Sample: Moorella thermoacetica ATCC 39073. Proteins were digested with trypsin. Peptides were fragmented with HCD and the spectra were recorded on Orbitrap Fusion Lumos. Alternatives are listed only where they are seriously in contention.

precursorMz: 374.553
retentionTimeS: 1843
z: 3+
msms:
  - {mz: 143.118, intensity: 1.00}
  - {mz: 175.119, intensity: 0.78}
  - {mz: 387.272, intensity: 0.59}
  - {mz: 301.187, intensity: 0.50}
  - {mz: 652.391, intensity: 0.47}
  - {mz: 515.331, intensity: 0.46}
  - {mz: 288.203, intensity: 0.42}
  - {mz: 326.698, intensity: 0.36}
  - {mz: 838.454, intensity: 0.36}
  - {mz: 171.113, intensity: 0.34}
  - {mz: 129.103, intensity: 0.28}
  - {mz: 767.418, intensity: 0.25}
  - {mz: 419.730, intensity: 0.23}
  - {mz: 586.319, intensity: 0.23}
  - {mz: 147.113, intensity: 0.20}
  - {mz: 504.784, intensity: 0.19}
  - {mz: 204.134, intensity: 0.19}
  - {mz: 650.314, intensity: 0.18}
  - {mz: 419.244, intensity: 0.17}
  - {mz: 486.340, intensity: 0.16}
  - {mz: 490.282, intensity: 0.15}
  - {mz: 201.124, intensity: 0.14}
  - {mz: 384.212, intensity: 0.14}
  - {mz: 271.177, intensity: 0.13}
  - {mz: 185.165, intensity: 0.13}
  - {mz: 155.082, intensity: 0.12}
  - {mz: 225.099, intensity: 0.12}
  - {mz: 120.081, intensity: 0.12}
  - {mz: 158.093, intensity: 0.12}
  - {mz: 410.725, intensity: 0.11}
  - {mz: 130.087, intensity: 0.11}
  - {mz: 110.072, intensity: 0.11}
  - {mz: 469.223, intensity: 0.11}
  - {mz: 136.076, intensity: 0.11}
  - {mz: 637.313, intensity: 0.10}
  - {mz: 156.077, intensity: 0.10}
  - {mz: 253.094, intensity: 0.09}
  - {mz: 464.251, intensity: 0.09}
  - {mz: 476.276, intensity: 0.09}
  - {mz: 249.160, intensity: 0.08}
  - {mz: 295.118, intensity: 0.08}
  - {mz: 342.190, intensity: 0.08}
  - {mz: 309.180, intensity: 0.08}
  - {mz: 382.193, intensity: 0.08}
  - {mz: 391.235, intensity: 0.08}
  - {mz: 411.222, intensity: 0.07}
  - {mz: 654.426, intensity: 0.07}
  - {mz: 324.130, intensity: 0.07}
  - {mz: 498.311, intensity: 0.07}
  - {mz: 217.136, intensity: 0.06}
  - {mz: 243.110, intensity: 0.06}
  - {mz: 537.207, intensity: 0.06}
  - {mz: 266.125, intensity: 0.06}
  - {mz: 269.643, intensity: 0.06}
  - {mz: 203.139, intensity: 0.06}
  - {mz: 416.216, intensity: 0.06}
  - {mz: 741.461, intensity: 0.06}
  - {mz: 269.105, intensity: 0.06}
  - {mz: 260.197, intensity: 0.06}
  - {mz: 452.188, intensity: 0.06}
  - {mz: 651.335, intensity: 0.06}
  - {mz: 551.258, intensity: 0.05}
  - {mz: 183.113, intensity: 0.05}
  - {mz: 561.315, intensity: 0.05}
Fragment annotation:
175.12 → y1 +R
288.20 → y2 +I
387.27 → y3 +V
515.33 → y4 +Q
652.39 → y5 +H
326.70 → y5^2+
767.42 → y6 +D
384.21 → y6^2+
838.45 → y7 +A
419.73 → y7^2+
476.28 → y8^2+ +L
504.78 → y9^2+ +G
171.11 → b2 +LG
158.09 → y1-17
271.18 → y2-17
410.73 → y7-18^2+
411.22 → y7-17^2+
143.12 → a2
225.10 → DH-28 internal
253.09 → DH internal
266.13 → HQ internal
324.13 → ADH internal
452.19 → ADHQ internal
110.07 → immonium H
Match: LGLADHQVIR (very high, 99%)
Elemental formula: C49H84N16O14; Measured neutral mass: 1120.637 Da; Order taken from the database: none